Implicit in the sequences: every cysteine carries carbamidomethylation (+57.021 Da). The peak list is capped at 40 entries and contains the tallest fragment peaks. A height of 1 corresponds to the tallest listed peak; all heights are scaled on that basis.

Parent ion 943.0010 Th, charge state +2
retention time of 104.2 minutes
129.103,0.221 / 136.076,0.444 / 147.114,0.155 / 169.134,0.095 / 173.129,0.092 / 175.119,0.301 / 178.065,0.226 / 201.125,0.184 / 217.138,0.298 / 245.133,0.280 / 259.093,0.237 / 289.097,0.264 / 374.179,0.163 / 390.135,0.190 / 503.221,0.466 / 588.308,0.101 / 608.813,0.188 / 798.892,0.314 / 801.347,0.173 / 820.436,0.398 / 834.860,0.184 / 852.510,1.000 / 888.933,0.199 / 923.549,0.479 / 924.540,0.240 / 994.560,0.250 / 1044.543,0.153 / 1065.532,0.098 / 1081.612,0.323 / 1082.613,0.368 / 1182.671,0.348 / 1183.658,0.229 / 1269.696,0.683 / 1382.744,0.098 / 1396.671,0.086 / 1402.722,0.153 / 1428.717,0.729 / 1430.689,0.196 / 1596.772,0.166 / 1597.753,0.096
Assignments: 147.114 y1 +K | 852.510 y9 | 923.549 y10 +A | 1081.612 y12 +SA | 1182.671 y13 +T | 1269.696 y14 +S | 245.133 b2 +LM | 374.179 b3 +E | 503.221 b4 +E | 1428.717 b14 | 129.103 y1-H2O | 201.125 y2-NH3 | 217.138 a2 | 259.093 internal EE | 390.135 internal MEE | 1082.613 y12 13C
What it could be:
1. LMEEISTSAAPAARPAAAK (prob. 99%)
PTMs: none
Chemical formula: C80H137N23O27S
Calculated monoisotopic mass: 1883.9775 Da
Cleavages seen: 10 of 18
Protein: E1A-binding protein p400 (EP400, Q96L91)
Position in protein: 1439-1457

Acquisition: Taxonomy: Homo sapiens. Sample conditions: material: cell line; strain: A2780. Digestion of the proteins employed trypsin. Frag. method: HCD.